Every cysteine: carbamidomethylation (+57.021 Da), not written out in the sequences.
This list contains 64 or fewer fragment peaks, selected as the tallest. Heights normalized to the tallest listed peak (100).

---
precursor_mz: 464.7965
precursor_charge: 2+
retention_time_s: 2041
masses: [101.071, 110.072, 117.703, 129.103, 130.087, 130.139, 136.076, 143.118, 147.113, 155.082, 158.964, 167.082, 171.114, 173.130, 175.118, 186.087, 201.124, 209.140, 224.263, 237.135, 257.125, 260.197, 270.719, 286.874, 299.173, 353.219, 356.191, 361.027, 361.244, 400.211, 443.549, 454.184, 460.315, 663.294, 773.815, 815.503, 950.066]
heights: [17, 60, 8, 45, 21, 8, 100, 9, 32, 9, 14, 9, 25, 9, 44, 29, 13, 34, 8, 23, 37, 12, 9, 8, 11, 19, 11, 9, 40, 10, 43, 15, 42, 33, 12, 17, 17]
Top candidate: IGQAVVTIK
Confidence: near certain, 99%
Next best: none in contention
Modified residues: none; Precursor error: +3.4 ppm; Explained intensity: 36%; Bonds covered: 7 of 8; Measured neutral mass: 927.578 Da; Order not shown by the fragments: A4-V5
Matched peaks:
101.071 → imm Q
129.103 → y1-H2O
130.087 → y1-NH3
143.118 → a2
147.113 → y1
171.114 → b2
257.125 → internal GQA
260.197 → y2
299.173 → b3
361.244 → y3
460.315 → y4
815.503 → y8

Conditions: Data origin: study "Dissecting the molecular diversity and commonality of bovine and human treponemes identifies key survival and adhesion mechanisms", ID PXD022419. Proteolysis was carried out with trypsin. Data acquired on Q Exactive.